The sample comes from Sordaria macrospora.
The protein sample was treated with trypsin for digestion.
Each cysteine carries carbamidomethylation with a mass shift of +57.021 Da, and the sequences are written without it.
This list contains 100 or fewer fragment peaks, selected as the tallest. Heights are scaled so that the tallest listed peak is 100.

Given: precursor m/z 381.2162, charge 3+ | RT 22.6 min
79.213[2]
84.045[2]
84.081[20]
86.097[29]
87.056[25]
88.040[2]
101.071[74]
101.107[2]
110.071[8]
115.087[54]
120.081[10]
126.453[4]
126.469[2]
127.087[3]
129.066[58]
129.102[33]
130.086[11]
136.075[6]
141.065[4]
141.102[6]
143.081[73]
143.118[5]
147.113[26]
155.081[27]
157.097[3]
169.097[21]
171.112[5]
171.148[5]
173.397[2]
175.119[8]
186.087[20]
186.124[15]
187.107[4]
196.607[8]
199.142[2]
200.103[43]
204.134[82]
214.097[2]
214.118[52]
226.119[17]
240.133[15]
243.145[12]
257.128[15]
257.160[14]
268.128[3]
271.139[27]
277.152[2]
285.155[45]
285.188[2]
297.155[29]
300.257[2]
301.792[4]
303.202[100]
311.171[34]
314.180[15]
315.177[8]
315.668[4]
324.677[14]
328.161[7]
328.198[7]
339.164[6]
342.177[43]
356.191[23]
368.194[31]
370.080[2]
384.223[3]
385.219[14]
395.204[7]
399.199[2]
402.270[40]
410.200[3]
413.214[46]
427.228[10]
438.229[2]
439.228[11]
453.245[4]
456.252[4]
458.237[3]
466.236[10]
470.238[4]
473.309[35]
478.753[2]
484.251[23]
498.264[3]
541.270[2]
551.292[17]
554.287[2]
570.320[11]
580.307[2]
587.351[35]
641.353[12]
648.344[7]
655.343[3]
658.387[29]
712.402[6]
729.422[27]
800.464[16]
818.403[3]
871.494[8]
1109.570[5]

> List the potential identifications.
#1 GAAAAAAANAVVGK [near certain]

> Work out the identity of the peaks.
303.202  y3
204.134  y2
101.071  a2
143.081  internal AA
129.066  b2
115.087  internal AA-28
214.118  internal AAA
413.214  b6
285.155  internal NAV
200.103  b3
342.177  b5
402.270  y4
587.351  y6
473.309  y5
129.102  y1-18
658.387  y7
271.139  b4
729.422  y8
147.113  y1
87.056  imm(N)
484.251  b7
356.191  internal ANAV
84.081  imm(K-17)
186.087  internal AN
800.464  y9
314.180  a5
186.124  y2-18
385.219  a6
243.145  a4
570.320  y6-17
130.086  y1-17
466.236  b7-18
871.494  y10
328.161  internal AAAN
395.204  b6-18
712.402  y8-17
171.112  internal AV
143.118  internal AV-28
171.148  internal VV-28
456.252  a7
187.107  y2-17
384.223  internal NAVV
157.097  internal VG
199.142  internal VV
101.107  imm(K)

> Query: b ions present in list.
b2, b3, b4, b5, b6 and b7.

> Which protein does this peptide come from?
Mediator of RNA polymerase II transcription subunit 6 (SMACR_02654, A0A8S9A4J7), residues 500 to 513.

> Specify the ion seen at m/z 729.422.
The signal at m/z 729.422 is annotated y8: the last 8 residues (AANAVVGK), charge 1+.

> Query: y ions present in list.
y1, y2, y3, y4, y5, y6, y7, y8, y9 and y10.